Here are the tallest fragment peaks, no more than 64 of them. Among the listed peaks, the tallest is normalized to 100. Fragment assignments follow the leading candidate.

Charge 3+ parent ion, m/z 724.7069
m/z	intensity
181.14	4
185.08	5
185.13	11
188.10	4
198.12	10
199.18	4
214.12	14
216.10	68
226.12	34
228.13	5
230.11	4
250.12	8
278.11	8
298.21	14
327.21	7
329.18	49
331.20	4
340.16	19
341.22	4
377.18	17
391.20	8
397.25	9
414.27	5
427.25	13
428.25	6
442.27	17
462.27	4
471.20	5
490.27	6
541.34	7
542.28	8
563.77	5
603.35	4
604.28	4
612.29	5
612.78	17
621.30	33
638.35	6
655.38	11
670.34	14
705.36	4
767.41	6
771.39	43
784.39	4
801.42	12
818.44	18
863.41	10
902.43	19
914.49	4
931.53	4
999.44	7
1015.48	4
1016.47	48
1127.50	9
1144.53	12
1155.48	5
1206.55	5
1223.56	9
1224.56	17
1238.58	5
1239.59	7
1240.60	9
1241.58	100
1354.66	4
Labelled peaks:
mz,ion
185.13,y1 +R(+10.01)
298.21,y2 +L
427.25,y3 +E
542.28,y4 +D
670.34,y5 +Q
771.39,y6 +T
902.43,y7 +M
1016.47,y8 +N
1144.53,y9 +Q
1241.58,y10 +P
621.30,y10^2+
1354.66,y11 +L
216.10,b2 +TN
329.18,b3 +L
442.27,b4 +I
541.34,b5 +V
655.38,b6 +N
818.44,b7 +Y
931.53,b8 +L
999.44,y8-NH3
1127.50,y9-NH3
563.77,y9-H2O^2+
1224.56,y10-NH3
612.29,y10-H2O^2+
612.78,y10-NH3^2+
638.35,b6-NH3
801.42,b7-NH3
188.10,a2
414.27,a4
198.12,PQ-CO internal
214.12,VN internal
226.12,PQ internal
228.13,NL internal
230.11,TQ internal
250.12,NY-CO internal
278.11,NY internal
327.21,IVN internal
340.16,PQN internal
341.22,NLI internal
377.18,VNY internal
391.20,NYL internal
471.20,PQNM internal
490.27,IVNY internal
Best candidate: TNLIVNYLPQNMTQDELR(+10.01)
Assignment confidence: almost certain
Lower-ranked matches: -
Modifications: a heavy SILAC label on R18
Molecular formula: C87[13C]6H152N22[15N]4O31S
Monoisotopic mass: 2171.0920 Da
Precursor error: +3.1 ppm
Backbone bonds with an ion: 16 of 17
Taxon: Homo sapiens
Order not shown by the fragments: T1-N2

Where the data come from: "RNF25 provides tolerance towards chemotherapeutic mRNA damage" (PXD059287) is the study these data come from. Sample from Homo sapiens. Sample conditions: strain: HAP1; material: cells; dose: 5 µM; time: 4 hours; extract: diGly (ubiquitin remnant) peptide enrichment. Cleaved with trypsin. The mass spectrometer used was Q Exactive Plus, with HCD as the fragmentation method.